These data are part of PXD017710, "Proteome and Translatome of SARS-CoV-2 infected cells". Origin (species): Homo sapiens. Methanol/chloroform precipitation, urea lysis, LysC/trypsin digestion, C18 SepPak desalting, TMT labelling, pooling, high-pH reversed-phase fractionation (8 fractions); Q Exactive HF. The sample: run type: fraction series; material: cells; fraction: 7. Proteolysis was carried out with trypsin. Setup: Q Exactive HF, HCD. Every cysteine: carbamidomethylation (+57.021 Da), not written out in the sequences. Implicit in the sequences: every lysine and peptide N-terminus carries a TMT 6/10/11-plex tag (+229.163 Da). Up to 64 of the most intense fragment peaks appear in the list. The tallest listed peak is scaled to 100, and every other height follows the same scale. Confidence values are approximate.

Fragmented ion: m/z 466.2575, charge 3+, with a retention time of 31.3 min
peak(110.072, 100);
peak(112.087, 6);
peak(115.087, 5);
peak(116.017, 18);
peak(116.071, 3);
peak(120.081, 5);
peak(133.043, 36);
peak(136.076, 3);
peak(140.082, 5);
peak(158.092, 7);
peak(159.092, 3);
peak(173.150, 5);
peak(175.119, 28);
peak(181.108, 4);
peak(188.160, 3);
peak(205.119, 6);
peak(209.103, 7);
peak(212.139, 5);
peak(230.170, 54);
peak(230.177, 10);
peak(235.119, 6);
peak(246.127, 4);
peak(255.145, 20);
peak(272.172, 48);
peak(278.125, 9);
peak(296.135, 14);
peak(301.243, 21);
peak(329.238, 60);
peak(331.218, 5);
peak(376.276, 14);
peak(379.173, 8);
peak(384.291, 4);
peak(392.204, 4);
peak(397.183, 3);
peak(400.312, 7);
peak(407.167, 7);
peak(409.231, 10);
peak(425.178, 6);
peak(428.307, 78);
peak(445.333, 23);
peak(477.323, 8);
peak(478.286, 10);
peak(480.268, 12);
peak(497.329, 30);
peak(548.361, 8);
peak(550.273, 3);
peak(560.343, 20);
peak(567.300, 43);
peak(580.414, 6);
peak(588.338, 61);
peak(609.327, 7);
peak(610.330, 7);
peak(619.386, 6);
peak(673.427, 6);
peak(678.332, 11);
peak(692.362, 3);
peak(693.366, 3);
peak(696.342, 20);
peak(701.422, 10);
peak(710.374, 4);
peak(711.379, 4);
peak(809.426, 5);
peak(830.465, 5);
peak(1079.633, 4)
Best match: VVCLESAHPR
Match confidence: 99%
Modifications: only the fixed ones; Calculated monoisotopic mass: 1395.7496 Da; Precursor error: +0.8 ppm; Cleavages seen: 9 of 9; Protein match: LEM domain-containing protein 2 (LEMD2, Q8NC56); Observed mass: 1395.751 Da; Order taken from the database: none
Assigned peaks: 110.07: immonium H | 428.31: b2 | 588.34: b3 | 329.24: b1 | 230.17: tag ion | 272.17: y2 | 567.30: y5 | 133.04: immonium C(cam) | 175.12: y1 | 301.24: a1 | 696.34: y6 | 255.15: y2-NH3 | 560.34: a3 | 296.14: int. SAH | 480.27: y4 | 678.33: y6-H2O | 701.42: b4 | 409.23: y3 | 278.13: int. SAH-H2O | 209.10: int. AH | 400.31: a2 | 158.09: y1-NH3 | 235.12: int. HP | 425.18: int. ESAH | 205.12: y3(2+) | 673.43: a4 | 112.09: immonium R-NH3 | 809.43: y7 | 830.47: b5 | 392.20: y3-NH3 | 181.11: int. AH-CO | 550.27: y5-NH3